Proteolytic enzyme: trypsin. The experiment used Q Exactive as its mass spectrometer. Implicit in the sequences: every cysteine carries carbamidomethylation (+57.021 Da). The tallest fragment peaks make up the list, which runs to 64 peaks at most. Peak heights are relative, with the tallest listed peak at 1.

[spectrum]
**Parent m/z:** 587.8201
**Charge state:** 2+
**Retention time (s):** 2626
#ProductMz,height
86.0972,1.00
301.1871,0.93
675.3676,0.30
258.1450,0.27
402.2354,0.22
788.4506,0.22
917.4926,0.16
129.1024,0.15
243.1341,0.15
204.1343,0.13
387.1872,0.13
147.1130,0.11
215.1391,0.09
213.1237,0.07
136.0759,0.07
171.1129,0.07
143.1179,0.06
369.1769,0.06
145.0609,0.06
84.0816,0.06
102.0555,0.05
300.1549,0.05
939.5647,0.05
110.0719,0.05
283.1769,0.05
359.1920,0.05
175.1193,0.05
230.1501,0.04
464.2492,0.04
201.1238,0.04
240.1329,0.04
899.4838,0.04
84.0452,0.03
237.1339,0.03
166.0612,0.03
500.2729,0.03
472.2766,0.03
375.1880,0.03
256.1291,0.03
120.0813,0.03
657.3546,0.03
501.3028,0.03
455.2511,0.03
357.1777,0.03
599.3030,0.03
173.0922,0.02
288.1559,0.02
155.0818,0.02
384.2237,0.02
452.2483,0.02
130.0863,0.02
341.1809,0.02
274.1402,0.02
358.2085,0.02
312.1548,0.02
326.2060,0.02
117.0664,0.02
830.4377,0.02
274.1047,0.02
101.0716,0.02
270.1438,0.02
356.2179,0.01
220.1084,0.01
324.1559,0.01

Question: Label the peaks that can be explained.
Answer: 147.1130 y1; 204.1343 y2; 301.1871 y3; 402.2354 y4; 501.3028 y5; 675.3676 y7; 788.4506 y8; 917.4926 y9; 145.0609 b2; 258.1450 b3; 387.1872 b4; 500.2729 b5; 129.1024 y1-H2O; 130.0863 y1-NH3; 283.1769 y3-H2O; 384.2237 y4-H2O; 657.3546 y7-H2O; 899.4838 y9-H2O; 240.1329 b3-H2O; 369.1769 b4-H2O; 117.0664 a2; 230.1501 a3; 359.1920 a4; 472.2766 a5; 143.1179 internal GL-CO; 155.0818 internal PG; 171.1129 internal GL; 201.1238 internal LS; 215.1391 internal LE-CO; 243.1341 internal LE; 256.1291 internal TPG; 270.1438 internal LSS-H2O; 274.1402 internal SSV; 288.1559 internal LSS; 300.1549 internal GLE; 356.2179 internal LEL; 375.1880 internal SSVT; 84.0452 imm(E-H2O); 84.0816 imm(K-NH3); 86.0972 imm(L/I); 102.0555 imm(E)

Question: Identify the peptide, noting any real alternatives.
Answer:
- SGLELSSVTPGK - confident

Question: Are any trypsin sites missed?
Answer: No, none.